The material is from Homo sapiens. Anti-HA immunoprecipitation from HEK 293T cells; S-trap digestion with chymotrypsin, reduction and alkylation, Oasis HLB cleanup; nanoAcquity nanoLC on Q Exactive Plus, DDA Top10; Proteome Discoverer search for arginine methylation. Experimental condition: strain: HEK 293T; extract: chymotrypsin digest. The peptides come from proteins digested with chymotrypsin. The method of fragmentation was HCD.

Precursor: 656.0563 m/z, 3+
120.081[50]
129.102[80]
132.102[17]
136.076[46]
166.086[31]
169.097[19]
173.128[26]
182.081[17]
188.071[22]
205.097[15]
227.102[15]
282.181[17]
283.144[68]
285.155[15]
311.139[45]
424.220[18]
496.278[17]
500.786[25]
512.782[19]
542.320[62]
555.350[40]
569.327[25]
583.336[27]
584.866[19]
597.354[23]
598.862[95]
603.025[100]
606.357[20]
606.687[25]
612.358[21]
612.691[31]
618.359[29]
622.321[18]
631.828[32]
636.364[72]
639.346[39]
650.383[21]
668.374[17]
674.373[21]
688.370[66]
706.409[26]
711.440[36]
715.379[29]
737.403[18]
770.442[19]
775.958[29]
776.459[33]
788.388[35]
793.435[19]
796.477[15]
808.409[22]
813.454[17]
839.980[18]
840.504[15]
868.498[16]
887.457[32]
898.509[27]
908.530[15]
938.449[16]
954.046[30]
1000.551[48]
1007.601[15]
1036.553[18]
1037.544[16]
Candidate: K[Trimethyl]GIVDC[Carbamidomethyl]IVRIPKEQGVL
Match probability: 0.75
Explained peaks: 132.102 [y1], 285.155 [internal QGV], 542.320 [b9++], 555.350 [b5], 598.862 [b10++], 639.346 [internal PKEQGV], 650.383 [precursor-NH3+++], 706.409 [y12++], 711.440 [b12++], 715.379 [b6], 770.442 [y7], 775.958 [b13++], 776.459 [b13++ 13C], 813.454 [y14++], 839.980 [b14++], 868.498 [b15++], 898.509 [y16++]